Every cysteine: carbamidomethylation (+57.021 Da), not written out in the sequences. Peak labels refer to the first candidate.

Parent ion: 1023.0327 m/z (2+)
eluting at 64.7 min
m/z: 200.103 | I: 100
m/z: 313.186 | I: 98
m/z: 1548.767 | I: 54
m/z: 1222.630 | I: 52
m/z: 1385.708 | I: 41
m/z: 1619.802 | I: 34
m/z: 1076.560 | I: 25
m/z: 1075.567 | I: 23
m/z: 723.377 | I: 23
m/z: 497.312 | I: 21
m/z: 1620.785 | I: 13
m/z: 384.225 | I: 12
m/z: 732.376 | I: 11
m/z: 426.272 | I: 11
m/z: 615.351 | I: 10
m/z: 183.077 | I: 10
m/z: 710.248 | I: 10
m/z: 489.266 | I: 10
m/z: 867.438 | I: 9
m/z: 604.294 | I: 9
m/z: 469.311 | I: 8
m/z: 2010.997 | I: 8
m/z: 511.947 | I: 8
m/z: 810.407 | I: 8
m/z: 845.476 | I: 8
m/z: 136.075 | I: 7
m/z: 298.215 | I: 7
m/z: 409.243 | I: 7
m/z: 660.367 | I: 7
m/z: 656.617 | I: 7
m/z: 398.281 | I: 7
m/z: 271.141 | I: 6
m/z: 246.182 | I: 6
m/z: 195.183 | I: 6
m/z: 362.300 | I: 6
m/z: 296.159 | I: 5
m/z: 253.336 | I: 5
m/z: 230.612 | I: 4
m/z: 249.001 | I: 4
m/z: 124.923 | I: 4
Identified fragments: Y immonium at 136.08, b2-NH3 at 183.08, b2 at 200.10, y2 at 246.18, b3-NH3 at 296.16, internal-LLA at 298.22, b3 at 313.19, b4-NH3 at 409.24, b4 at 426.27, a5 at 469.31, y4 at 489.27, b5 at 497.31, y5 at 604.29, b6 at 660.37, y6 at 732.38, y13++ at 810.41, y7 at 845.48, y9 at 1075.57, y10 at 1222.63, y11 at 1385.71, y12 at 1548.77, y13 at 1619.80
Assignment: AQLLAYYFTELKDDQVK
Match confidence: 99%
PTMs: none
Theoretical neutral mass: 2044.0517 Da
Error: -0.4 ppm
Neutral mass: 2044.051 Da

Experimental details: Sample source (organism): Homo sapiens. Fragmentation was carried out by HCD.